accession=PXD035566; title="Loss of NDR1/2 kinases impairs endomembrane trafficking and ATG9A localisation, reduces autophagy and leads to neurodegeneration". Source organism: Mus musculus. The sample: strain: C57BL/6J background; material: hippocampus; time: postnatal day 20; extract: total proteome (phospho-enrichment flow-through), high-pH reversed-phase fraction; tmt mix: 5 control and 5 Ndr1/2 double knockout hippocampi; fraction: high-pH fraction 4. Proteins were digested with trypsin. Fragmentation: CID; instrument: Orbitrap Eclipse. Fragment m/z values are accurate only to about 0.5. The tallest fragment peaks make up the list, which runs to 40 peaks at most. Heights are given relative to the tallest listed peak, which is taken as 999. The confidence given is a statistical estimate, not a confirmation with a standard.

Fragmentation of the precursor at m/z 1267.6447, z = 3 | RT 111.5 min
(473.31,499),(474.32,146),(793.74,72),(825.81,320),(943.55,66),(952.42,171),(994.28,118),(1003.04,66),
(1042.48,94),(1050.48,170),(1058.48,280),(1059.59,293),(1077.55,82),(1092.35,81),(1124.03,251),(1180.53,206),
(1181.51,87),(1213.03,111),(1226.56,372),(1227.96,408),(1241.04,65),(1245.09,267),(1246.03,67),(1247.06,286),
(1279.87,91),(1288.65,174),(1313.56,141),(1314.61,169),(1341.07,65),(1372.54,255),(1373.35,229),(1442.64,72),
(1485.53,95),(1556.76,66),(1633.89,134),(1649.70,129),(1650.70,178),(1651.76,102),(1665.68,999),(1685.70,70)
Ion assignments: {"y2": 473.31, "y9": 1058.48, "y11": 1226.56, "y12": 1313.56, "y13": 1442.64, "b7": 1042.48, "b12": 1649.70, "b12^2+": 825.81, "b15^2+": 952.42, "b18^2+": 1124.03, "b19^2+": 1180.53, "b20^2+": 1245.09, "b23^2+": 1372.54, "b17-NH3^2+ or b17-H2O^2+": 1050.48, "y2 isotope": 474.32}
Best candidate: [TMT6plex]-FGAYM[Oxidation]QVHIQNDGPVTIELESPAPGAASSDPK[TMT6plex]
Confidence: strong
PTMs: a TMT 6/10/11-plex tag on the N-terminus, oxidation on M5 and a TMT 6/10/11-plex tag on K32 | Monoisotopic mass: 3799.9133 Da | Mass error: -0.3 ppm | Bond coverage: 9 of 31 | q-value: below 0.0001 | From protein: D-aminoacyl-tRNA deacylase 1 (Dtd1, Q9DD18) | Residues: 127-158 | Precursor neutral mass: 3799.912 Da | Residues whose order the peaks leave open: F1-V7, H8-D12, G13-V15, T16-E18, P22-A23, P24-D30, P31-K32